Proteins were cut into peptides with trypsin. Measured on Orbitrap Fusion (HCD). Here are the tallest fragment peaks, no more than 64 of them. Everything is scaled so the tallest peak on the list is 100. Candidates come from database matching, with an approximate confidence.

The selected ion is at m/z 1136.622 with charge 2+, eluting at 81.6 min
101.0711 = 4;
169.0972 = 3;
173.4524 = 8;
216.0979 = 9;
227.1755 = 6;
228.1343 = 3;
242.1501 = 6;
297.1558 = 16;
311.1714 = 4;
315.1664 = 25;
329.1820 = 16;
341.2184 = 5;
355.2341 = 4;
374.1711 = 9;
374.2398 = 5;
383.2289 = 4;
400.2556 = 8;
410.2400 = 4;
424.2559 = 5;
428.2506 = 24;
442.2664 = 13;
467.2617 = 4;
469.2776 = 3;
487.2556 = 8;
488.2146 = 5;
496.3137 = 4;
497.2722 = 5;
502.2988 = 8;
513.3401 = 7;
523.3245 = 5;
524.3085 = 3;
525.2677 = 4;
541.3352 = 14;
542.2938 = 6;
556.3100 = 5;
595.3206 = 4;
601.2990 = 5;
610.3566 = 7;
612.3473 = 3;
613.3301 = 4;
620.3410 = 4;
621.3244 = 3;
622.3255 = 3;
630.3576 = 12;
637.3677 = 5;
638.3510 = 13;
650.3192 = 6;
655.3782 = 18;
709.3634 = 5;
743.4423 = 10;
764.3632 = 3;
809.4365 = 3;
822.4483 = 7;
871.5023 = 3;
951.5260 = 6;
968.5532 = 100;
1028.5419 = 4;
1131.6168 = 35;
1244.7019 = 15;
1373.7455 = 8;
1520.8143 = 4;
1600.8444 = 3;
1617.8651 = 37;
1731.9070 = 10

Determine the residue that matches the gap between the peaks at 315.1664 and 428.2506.
The residue matching the gap of 113.0842 is leucine or isoleucine (L/I), residue mass 113.0841.

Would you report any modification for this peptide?
Modifications to report: none.

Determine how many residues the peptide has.
19 residues in total.

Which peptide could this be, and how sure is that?
VSQLLNPFELYPQLQQNIK, probability 99%

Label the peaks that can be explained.
101.0711  imm. Q
169.0972  b2-H2O
216.0979  internal SQ
227.1755  internal LL
228.1343  internal LN
242.1501  internal QL
297.1558  b3-H2O
311.1714  internal SQL-H2O
315.1664  b3
329.1820  internal SQL
341.2184  internal LLN
355.2341  internal QLL
374.1711  internal PFE
374.2398  y3
400.2556  a4
410.2400  b4-H2O
428.2506  b4
442.2664  internal SQLL
467.2617  internal PQLQ
469.2776  internal QLLN
487.2556  internal PFEL
488.2146  internal NPFE
502.2988  y4
513.3401  a5
523.3245  b5-H2O
524.3085  b5-NH3
541.3352  b5
595.3206  internal PQLQQ
613.3301  y5-NH3
630.3576  y5
637.3677  b6-H2O
638.3510  b6-NH3
650.3192  internal PFELY
655.3782  b6
709.3634  internal PQLQQN
743.4423  y6
809.4365  y13(2+)
871.5023  y7
951.5260  y8-NH3
968.5532  y8
1028.5419  b9
1131.6168  y9
1244.7019  y10
1373.7455  y11
1520.8143  y12
1600.8444  y13-NH3
1617.8651  y13
1731.9070  y14

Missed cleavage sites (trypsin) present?
No.

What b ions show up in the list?
b3, b4, b5, b6 and b9.

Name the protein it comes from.
Phosphoglucosamine mutase (glmM, A0AA86DYH1, Sulfurospirillum multivorans), residues 378 to 396.

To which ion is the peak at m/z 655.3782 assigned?
That peak, m/z 655.3782, is b6: the first 6 residues (VSQLLN), charge 1+.